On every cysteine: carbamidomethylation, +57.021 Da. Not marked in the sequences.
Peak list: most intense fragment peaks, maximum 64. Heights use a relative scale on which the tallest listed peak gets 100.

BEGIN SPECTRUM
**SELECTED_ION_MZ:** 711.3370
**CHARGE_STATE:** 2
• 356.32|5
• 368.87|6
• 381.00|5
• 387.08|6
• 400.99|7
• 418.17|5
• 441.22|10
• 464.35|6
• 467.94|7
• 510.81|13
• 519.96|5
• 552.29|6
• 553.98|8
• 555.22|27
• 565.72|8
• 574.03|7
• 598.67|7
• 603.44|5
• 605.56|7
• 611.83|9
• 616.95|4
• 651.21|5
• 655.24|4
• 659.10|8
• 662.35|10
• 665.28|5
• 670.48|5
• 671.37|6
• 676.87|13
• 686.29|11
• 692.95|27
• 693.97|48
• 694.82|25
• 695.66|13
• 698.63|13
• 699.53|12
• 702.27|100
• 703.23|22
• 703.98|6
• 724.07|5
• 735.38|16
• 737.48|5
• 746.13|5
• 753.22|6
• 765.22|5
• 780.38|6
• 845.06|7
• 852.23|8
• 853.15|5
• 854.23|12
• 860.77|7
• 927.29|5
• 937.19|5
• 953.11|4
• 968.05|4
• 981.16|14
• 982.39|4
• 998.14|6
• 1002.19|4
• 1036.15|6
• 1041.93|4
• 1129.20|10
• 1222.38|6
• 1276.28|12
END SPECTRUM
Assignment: QAIQEDNAGNYAK 99%
Modifications: none; Elemental formula: C59H92N18O23; Monoisotopic mass: 1420.6583 Da; Precursor error: +0.8 ppm; From protein: Vesicle-fusing ATPase (KP509_04G022900, A0A8T2UTG5); Protein positions: 15-27; Order not shown by the fragments: Q1-A2, E5-G9, Y11-K13
Peak labels: 702.27 [parent-H2O^2+], 555.22 [y10^2+], 981.16 [y9], 441.22 [b4], 611.83 [y11^2+], 1222.38 [y11], 381.00 [y3], 927.29 [b9]

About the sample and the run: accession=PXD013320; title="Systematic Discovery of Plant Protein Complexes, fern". The sample analysed here came from Ceratopteris richardii. Sample details: run type: fraction series; material: frond extract; extract: native extract, size exclusion chromatography. Peptides were produced with trypsin as the protease. The instrument in this experiment was Orbitrap Fusion. Expect fragment mass errors of up to 0.5 m/z.